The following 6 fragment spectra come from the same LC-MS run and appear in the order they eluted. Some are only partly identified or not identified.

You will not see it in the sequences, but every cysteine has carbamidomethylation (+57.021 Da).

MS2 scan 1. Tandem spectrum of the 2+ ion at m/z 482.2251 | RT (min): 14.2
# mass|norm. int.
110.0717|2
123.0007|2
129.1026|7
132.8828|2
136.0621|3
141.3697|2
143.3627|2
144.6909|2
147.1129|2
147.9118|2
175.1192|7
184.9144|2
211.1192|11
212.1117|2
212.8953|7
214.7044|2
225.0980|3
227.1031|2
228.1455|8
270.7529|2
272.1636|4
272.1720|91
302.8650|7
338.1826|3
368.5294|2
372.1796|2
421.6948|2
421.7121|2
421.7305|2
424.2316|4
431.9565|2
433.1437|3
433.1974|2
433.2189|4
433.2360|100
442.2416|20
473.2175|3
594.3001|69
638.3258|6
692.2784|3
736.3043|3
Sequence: ARPEGT[Phospho]PR
Est. probability: 85%
Other possibilities: other, probability 15%
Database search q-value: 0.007; Source protein: Adhesion G protein-coupled receptor B2 (ADGRB2, O60241); Measured neutral mass: 962.436 Da
Interpreted peaks:
433.2360 prec-H3PO4++
272.1720 y2+
594.3001 b6-H3PO4+
211.1192 b2-NH3+
228.1455 b2+
175.1192 y1+
638.3258 y6-H3PO4+
692.2784 b6+
736.3043 y6+
473.2175 prec-H2O++
227.1031 int PE

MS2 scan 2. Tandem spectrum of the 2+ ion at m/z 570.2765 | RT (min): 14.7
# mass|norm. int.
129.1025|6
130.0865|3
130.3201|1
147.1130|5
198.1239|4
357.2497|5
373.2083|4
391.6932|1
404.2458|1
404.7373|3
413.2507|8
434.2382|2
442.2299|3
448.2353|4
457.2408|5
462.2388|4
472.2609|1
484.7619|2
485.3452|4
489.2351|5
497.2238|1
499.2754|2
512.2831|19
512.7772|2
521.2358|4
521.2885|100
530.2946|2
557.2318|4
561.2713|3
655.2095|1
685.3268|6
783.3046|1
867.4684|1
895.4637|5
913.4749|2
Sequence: TDS[Phospho]RDKPLK
Est. probability: 98%
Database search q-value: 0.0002; Source protein: Peptidyl-prolyl cis-trans isomerase B (PPIB, P23284); Measured neutral mass: 1138.538 Da
Interpreted peaks:
521.2885 prec-H3PO4++
413.2507 y7-H3PO4++
129.1025 y1-H2O+
685.3268 b6-H3PO4+
895.4637 b8-H3PO4+
357.2497 y3+
147.1130 y1+
462.2388 y7++
448.2353 b8-H3PO4++
557.2318 b5-H3PO4+
485.3452 y4+
561.2713 prec-H2O++
130.0865 y1-NH3+
783.3046 b6+
655.2095 b5+
497.2238 b8++
391.6932 b7-H3PO4++

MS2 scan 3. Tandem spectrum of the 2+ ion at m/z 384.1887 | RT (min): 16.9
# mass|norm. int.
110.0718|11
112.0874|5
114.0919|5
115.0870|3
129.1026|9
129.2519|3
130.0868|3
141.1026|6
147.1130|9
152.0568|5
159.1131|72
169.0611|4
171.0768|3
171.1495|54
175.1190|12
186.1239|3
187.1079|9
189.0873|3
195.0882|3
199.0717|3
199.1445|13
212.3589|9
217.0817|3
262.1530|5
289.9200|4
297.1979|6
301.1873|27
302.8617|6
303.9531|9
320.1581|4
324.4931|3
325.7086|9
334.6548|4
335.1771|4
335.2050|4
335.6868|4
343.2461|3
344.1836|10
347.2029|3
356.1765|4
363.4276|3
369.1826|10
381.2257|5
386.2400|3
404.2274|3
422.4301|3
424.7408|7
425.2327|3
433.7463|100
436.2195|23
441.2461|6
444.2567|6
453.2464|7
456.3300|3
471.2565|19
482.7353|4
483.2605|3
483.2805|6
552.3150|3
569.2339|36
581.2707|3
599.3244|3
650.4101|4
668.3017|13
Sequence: VVS[Phospho]TPGK
Est. probability: 55%
Other possibilities: VVST[Phospho]PGK, probability 40%
The peaks do not settle the modification site.
Source protein: G protein-regulated inducer of neurite outgrowth 1 (GPRIN1, Q7Z2K8); Measured neutral mass: 766.363 Da
Interpreted peaks under the best match:
171.1495 a2+
569.2339 y5+
301.1873 y3+
471.2565 y5-H3PO4+
668.3017 y6+
199.1445 b2+
129.1026 y1-H2O+
187.1079 y2-NH3+
147.1130 y1+
334.6548 y6++
186.1239 y2-H2O+
130.0868 y1-NH3+

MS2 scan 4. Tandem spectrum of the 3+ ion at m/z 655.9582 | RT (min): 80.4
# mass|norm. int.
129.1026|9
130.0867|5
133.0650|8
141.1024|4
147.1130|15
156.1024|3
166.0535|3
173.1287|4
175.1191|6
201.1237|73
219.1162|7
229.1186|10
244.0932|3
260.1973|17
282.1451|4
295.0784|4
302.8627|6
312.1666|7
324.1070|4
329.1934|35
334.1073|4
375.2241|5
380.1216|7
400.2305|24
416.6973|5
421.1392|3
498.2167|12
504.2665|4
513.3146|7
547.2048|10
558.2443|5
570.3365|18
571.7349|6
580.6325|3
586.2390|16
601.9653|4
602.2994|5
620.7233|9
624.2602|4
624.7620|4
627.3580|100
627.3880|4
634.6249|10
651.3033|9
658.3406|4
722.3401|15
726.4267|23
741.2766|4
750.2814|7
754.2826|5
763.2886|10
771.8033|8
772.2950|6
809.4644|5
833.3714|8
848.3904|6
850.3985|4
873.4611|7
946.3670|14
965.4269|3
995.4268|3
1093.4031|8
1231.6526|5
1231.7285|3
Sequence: RS[Phospho]YVSSGEM[Oxidation]M[Oxidation]VGGLAPGR
Est. probability: 95%
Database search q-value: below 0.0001; Source protein: Glial fibrillary acidic protein (GFAP, P14136); Measured neutral mass: 1964.853 Da
Interpreted peaks:
627.3580 y7+
329.1934 y3+
400.2305 y4+
726.4267 y8+
570.3365 y6+
586.2390 b4+
946.3670 b8+
498.2167 b9-H3PO4++
547.2048 b9++
634.6249 prec-CH4SO+++
620.7233 b10++
1093.4031 b9+
312.1666 y3-NH3+
513.3146 y5+
873.4611 y9+
848.3904 b8-H3PO4+
175.1191 y1+
571.7349 b10-H3PO4++
809.4644 y9-CH4SO+
558.2443 a4+
334.1073 int GEM[Oxidation]
295.0784 int M[Oxidation]M[Oxidation]
324.1070 b2+
421.1392 int SGEM[Oxidation]
995.4268 b9-H3PO4+

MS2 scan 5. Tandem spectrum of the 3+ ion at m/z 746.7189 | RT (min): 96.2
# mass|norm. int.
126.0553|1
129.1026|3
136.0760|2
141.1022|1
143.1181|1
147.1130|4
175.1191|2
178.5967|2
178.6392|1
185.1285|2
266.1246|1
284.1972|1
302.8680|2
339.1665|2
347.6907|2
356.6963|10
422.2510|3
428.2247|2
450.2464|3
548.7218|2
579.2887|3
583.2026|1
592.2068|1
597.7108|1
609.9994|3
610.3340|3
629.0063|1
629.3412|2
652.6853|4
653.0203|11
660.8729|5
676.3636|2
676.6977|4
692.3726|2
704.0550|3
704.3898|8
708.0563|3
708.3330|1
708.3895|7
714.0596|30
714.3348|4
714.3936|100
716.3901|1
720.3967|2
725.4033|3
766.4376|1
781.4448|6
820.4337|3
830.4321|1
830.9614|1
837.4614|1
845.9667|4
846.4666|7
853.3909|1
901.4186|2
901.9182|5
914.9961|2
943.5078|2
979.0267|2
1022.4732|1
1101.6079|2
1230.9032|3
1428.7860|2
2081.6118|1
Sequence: LAAGHELQPLAIVDQRPS[Phospho]SR
Est. probability: 45%
Other possibilities: LAAGHELQPLAIVDQRPSS[Phospho]R, probability 40%
The peaks do not settle the modification site.
Source protein: Gap junction alpha-1 protein (GJA1, P17302); Measured neutral mass: 2237.135 Da
Interpreted peaks under the best match:
714.0596 prec-H3PO4+++
356.6963 y6-H3PO4++
846.4666 y15-H3PO4++ isotope
781.4448 y14-H3PO4++
660.8729 y12-H3PO4++
845.9667 y15-H3PO4++
579.2887 b6+
820.4337 b8+
450.2464 b5+
422.2510 a5+
175.1191 y1+
185.1285 b2+
1101.6079 b11+
692.3726 b7+
1428.7860 b14+
428.2247 y4-H3PO4+
284.1972 int AIV
266.1246 int AGH
830.4321 y14++

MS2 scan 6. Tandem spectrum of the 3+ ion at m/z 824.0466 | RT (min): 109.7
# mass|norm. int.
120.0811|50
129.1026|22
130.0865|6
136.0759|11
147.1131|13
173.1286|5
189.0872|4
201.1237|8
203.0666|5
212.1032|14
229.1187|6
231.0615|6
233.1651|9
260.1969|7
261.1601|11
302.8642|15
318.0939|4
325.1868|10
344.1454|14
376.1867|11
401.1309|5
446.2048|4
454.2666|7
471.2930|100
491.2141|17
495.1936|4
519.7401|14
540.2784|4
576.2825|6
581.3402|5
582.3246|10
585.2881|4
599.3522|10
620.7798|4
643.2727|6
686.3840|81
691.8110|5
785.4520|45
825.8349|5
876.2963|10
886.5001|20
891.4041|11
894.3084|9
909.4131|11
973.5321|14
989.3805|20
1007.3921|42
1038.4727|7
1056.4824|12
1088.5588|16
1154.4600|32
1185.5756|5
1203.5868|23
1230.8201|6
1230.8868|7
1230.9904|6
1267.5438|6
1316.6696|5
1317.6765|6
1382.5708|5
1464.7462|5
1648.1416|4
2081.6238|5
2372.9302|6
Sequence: KYSS[Phospho]CSTIFLDDSTVSQPNLK
Est. probability: 40%
Other possibilities: KYS[Phospho]SCSTIFLDDSTVSQPNLK, probability 40%; KYSSCS[Phospho]TIFLDDSTVSQPNLK, probability 15%
The peaks do not settle the modification site.
Source protein: Cyclin-Y (CCNY, Q8ND76); Measured neutral mass: 2469.118 Da
Interpreted peaks under the best match:
471.2930 y4+
686.3840 y6+
120.0811 immonium F
785.4520 y7+
1007.3921 b8+
1154.4600 b9+
1203.5868 y11+
129.1026 y1-H2O+
886.5001 y8+
989.3805 b8-H2O+
491.2141 int FLDD
1088.5588 y10+
973.5321 y9+
212.1032 int PN
344.1454 int LDD
147.1131 y1+
1056.4824 b9-H3PO4+
376.1867 int FLD
261.1601 int IF
136.0759 immonium Y
909.4131 b8-H3PO4+
325.1868 int PNL
599.3522 y5+
582.3246 y5-NH3+
876.2963 b7-H2O+
233.1651 int IF-CO
894.3084 b7+
201.1237 int TV
260.1969 y2+
454.2666 y4-NH3+
229.1187 int LD
231.0615 int DD
1267.5438 b10+
130.0865 y1-NH3+
1317.6765 y12+ isotope
1382.5708 b11+
1316.6696 y12+
1185.5756 y11-H2O+
173.1286 int TV-CO
203.0666 int DS
495.1936 b8-H2O++
189.0872 int ST
318.0939 int DDS
585.2881 b10-H3PO4++

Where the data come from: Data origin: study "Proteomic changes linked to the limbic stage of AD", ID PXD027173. Taxon: Homo sapiens. Sample details: material: brain tissue, entorhinal cortex; clinical group: Alzheimer's disease (Braak stage III-IV); extract: Fe(III)-IMAC phosphopeptide enrichment. Proteolysis was carried out with trypsin. How were the spectra acquired? On Q Exactive HF, using HCD.